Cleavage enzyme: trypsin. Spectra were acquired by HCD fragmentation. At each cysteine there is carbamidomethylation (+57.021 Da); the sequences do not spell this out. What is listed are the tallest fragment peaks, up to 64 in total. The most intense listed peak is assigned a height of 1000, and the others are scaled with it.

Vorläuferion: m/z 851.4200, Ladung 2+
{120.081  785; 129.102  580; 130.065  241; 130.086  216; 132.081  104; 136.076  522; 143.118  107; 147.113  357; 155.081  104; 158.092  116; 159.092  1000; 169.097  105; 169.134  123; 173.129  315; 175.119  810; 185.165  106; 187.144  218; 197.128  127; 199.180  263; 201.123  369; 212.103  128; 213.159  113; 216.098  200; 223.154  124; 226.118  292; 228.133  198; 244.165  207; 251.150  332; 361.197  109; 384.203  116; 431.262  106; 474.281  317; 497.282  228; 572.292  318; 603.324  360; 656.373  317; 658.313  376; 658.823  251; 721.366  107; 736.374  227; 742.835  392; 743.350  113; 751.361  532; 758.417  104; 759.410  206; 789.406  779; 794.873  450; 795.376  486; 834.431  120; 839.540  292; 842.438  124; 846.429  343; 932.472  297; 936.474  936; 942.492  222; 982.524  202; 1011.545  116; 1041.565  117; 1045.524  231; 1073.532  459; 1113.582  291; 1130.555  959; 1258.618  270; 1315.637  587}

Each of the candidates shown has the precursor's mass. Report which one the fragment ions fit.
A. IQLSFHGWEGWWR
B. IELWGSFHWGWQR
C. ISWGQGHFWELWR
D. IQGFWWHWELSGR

Which one? C, ISWGQGHFWELWR.

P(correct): 90%
Interpreted peaks: y1 +R (175.119) | y2 +W (361.197) | y3 +L (474.281) | y4 +E (603.324) | y5 +W (789.406) | y6 +F (936.474) | y7 +H (1073.532) | y8 +G (1130.555) | y9 +Q (1258.618) | y10 +G (1315.637) | y10++ (658.313) | y11++ +W (751.361) | y12++ +S (794.873) | b2 +IS (201.123) | b5 +WGQ (572.292) | y1-NH3 (158.092) | y11-NH3++ (742.835) | a2 (173.129) | imm(F) (120.081) | imm(W) (159.092) | y12++ iso1 (795.376)